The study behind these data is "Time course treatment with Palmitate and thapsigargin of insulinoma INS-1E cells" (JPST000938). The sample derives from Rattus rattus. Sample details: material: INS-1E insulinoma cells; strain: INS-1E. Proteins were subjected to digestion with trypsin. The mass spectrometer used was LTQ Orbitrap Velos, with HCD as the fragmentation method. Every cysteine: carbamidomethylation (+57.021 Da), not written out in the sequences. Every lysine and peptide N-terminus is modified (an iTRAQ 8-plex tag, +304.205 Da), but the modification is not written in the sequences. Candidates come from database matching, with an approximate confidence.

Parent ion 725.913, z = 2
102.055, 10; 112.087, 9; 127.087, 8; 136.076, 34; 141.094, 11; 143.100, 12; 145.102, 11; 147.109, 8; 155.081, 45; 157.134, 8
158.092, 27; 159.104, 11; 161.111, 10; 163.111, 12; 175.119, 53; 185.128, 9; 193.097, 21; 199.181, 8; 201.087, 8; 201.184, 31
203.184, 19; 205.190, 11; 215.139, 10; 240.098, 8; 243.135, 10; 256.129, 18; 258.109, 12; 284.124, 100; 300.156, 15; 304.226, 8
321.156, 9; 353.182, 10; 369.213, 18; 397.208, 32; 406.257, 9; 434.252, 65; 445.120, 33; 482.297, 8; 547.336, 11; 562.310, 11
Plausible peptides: {"ELPGELLGYR": "good, 90%"}
Modifications: only the fixed ones
Molecular formula: C59[13C]7H107N16[15N]O19
Calculated monoisotopic mass: 1449.8134 Da
Share of listed intensity explained: 49%
Residues whose order the peaks leave open: P3-Y9
Peak assignments:
102.055, 10 imm(E); 112.087, 9 imm(R-17); 127.087, 8 unknown; 136.076, 34 imm(Y); 141.094, 11 unknown; 143.100, 12 unknown; 145.102, 11 unknown; 147.109, 8 unknown; 155.081, 45 unknown; 157.134, 8 unknown
158.092, 27 y1-17; 159.104, 11 unknown; 161.111, 10 unknown; 163.111, 12 unknown; 175.119, 53 y1; 185.128, 9 unknown; 193.097, 21 unknown; 199.181, 8 unknown; 201.087, 8 unknown; 201.184, 31 unknown
203.184, 19 unknown; 205.190, 11 unknown; 215.139, 10 unknown; 240.098, 8 unknown; 243.135, 10 unknown; 256.129, 18 unknown; 258.109, 12 unknown; 284.124, 100 int. PGE; 300.156, 15 int. GEL; 304.226, 8 unknown
321.156, 9 y2-17; 353.182, 10 unknown; 369.213, 18 unknown; 397.208, 32 int. LPGE; 406.257, 9 a1; 434.252, 65 b1; 445.120, 33 unknown; 482.297, 8 unknown; 547.336, 11 b2; 562.310, 11 unknown